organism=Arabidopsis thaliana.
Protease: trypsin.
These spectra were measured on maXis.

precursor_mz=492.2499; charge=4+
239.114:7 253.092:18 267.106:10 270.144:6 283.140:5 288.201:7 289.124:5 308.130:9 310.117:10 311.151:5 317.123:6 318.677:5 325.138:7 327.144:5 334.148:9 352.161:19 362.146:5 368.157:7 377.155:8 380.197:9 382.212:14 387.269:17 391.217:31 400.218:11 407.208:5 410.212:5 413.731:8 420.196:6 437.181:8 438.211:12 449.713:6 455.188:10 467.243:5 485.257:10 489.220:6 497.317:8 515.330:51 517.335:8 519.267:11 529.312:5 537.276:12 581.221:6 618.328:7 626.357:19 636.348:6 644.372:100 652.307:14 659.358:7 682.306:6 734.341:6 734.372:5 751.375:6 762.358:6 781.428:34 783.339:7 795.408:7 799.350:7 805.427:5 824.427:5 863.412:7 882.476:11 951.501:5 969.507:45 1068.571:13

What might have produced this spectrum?
M(+15.99)DVHDGKVVSTHEQVLR (98%)

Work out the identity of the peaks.
288.201: y2, 387.269: y3, 515.330: y4, 644.372: y5, 781.428: y6, 391.217: y6++, 882.476: y7, 969.507: y8, 485.257: y8++, 1068.571: y9, 449.713: b8++, 497.317: y4-H2O, 626.357: y5-H2O, 382.212: y6-H2O++, 951.501: y8-H2O, 239.114: internal TH, 253.092: internal HD, 267.106: internal HE, 352.161: internal DVH, 368.157: internal THE, 400.218: internal DGKV, 438.211: internal HDGK, 455.188: internal STHE

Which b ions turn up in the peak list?
b8.

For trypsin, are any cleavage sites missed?
1 missed, following K7.